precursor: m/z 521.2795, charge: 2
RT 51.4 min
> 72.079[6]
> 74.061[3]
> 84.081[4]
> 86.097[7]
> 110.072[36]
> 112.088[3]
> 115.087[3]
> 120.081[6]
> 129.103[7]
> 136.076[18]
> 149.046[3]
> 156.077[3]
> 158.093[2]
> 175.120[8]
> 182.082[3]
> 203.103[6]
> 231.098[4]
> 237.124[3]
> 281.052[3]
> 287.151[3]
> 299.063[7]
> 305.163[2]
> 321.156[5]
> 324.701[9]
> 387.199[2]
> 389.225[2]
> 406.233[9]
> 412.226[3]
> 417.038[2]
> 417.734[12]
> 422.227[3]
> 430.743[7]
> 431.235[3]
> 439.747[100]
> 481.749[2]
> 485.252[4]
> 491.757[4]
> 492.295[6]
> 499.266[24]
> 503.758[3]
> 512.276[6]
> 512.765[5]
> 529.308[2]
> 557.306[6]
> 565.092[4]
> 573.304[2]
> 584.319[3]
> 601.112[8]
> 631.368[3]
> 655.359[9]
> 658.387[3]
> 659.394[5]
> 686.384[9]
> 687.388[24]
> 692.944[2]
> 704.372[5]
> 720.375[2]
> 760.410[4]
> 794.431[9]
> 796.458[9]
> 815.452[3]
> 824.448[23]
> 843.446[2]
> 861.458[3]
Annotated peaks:
72.079,imm. V
74.061,a1
112.088,imm. R-NH3
120.081,imm. F
136.076,imm. Y
182.082,y1
203.103,a2
231.098,b2
321.156,y2-NH3
387.199,b3
406.233,y6^2
422.227,b7-NH3^2
430.743,b7^2
485.252,y3
512.276,precursor-H2O^2
512.765,precursor-NH3^2
529.308,a5
557.306,b5
584.319,y4
655.359,y5
704.372,b6
794.431,y6-NH3
843.446,b7-NH3
ID: TERAVFRY (0.99)
Elemental formula: C47H72N14O13 | Matched intensity: 26% | Bonds covered: 6 of 7 | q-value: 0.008 | Protein: Vacuolar protein sorting-associated protein 18 homolog (VPS18, Q9P253) | Measured neutral mass: 1040.544 Da | Order taken from the database: T1-E2

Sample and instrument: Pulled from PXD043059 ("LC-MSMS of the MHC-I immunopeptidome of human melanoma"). Sample source (organism): Homo sapiens. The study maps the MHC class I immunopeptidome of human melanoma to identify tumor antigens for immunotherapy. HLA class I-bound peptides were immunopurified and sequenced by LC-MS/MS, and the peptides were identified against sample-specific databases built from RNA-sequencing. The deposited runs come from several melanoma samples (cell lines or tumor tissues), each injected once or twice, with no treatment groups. Conditions of this sample: extract: MHC class I immunoprecipitated peptides. The samples were not digested with a protease. Which instrument? orbitrap.